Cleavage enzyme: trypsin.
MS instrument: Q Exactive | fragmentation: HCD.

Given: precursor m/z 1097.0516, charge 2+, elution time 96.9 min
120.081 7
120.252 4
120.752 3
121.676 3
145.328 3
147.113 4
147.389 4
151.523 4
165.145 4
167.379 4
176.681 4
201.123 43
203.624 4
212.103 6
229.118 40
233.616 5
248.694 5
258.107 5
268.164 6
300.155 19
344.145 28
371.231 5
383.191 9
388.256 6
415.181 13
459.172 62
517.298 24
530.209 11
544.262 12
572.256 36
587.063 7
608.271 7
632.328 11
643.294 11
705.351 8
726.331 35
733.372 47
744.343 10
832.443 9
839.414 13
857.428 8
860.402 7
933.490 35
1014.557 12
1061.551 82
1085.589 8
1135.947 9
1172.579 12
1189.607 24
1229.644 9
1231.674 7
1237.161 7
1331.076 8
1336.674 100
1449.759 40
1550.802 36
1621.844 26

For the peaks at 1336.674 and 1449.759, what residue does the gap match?
Here the gap is 113.085, a match for leucine or isoleucine (L/I) with its residue mass of 113.084.

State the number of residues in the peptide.
20 residues.

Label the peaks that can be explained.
{"147.113": "y_1 +K", "388.256": "y_3 +QI", "517.298": "y_4 +E", "632.328": "y_5 +D", "733.372": "y_6 +T", "832.443": "y_7 +V", "933.490": "y_8 +T", "1061.551": "y_10 +GA", "1189.607": "y_11 +Q", "1336.674": "y_12 +F", "1449.759": "y_13 +L", "1550.802": "y_14 +T", "1621.844": "y_15 +A", "229.118": "b_2 +DL", "344.145": "b_3 +D", "459.172": "b_4 +D", "572.256": "b_5 +L", "643.294": "b_6 +A", "744.343": "b_7 +T", "857.428": "b_8 +L", "371.231": "y_3-NH3", "1172.579": "y_11-NH3", "726.331": "b_7-H2O", "839.414": "b_8-H2O", "201.123": "a_2", "544.262": "a_5", "258.107": "internal-EQ", "300.155": "internal-DLA", "415.181": "internal-DDLA", "120.081": "imm. F"}

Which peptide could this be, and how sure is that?
DLDDLATLFQGATVTDEQIK (99%)